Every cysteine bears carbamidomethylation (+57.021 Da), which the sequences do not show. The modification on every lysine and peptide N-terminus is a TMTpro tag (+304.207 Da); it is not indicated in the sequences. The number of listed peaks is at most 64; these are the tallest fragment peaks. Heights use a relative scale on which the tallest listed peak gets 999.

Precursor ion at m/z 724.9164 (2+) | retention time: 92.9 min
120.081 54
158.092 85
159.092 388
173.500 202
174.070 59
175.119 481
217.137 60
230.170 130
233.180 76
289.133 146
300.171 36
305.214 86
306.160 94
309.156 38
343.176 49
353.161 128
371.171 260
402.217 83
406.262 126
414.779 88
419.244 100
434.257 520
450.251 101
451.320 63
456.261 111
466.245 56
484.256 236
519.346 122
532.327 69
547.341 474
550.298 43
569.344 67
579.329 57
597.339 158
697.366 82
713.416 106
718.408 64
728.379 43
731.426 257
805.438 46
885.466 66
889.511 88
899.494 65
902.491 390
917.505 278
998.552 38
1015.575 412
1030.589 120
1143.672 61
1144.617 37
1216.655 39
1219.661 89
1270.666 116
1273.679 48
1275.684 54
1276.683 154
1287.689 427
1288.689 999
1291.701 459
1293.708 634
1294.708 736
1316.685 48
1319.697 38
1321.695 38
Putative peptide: ELPSWILMR
How sure: high, 99%
Competing matches: n/a
Modified residues: only the fixed ones | Elemental formula: C61[13C]7H110N14[15N]2O16S | Share of listed intensity explained: 52% | Backbone bonds with an ion: 8 of 8 | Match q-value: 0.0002 | Observed mass: 1447.818 Da | Order not fixed by the main ion series: none
Annotation: y1-NH3 at 158.092 | Imm-W at 159.092 | y1 at 175.119 | y2-NH3 at 289.133 | int WI at 300.171 | tag ion at 305.214 | y2 at 306.160 | int PSW-H2O at 353.161 | int PSW at 371.171 | y3-NH3 at 402.217 | a1 at 406.262 | y3 at 419.244 | b1 at 434.257 | int LPSW at 484.256 | a2 at 519.346 | y4 at 532.327 | b2 at 547.341 | int PSWIL at 597.339 | b4-H2O at 713.416 | y5 at 718.408 | int PSWILM at 728.379 | b4 at 731.426 | y6 at 805.438 | y7-NH3 at 885.466 | a5 at 889.511 | b5-H2O at 899.494 | y7 at 902.491 | b5 at 917.505 | y8-NH3 at 998.552 | y8 at 1015.575 | b6 at 1030.589 | b7 at 1143.672

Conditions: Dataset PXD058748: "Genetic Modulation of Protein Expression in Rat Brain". Taxon: Rattus norvegicus. The sample: material: whole brain. Peptides were generated by digestion with trypsin. Fragmentation by HCD; spectra measured on Orbitrap Fusion.